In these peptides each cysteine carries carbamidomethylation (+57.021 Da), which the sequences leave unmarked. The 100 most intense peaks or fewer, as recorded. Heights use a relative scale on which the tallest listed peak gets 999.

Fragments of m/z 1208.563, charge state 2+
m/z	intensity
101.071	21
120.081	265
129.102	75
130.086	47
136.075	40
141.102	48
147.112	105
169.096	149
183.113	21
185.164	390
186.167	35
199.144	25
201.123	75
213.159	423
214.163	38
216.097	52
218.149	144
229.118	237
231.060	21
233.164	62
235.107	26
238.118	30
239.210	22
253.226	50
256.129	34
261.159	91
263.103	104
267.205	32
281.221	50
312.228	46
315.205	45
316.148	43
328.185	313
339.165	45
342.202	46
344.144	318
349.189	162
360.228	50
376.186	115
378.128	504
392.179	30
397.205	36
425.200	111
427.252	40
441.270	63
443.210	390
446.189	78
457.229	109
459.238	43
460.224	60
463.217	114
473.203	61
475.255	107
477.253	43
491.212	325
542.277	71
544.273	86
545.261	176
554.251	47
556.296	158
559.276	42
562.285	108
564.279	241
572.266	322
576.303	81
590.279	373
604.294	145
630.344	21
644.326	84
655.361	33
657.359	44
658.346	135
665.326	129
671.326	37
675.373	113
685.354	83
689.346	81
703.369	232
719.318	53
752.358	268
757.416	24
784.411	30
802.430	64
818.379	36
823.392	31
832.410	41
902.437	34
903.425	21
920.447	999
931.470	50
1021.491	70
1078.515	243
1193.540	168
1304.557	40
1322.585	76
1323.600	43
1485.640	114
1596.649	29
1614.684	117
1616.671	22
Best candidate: unassigned
Observed mass: 2415.111 Da

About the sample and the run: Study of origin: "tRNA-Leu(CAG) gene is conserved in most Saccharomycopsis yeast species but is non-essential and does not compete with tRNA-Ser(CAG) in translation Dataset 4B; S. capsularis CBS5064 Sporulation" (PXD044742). The sample under study is from Saccharomycopsis capsularis. Sample details: strain: CBS 5064; material: cells; treatment: sporulation conditions; medium: YM agar; time: 24 days at 25 °C. The protein sample was treated with trypsin for digestion. For these measurements the instrument was Q Exactive. Charge deconvolution was applied to those fragments whose charge was readable.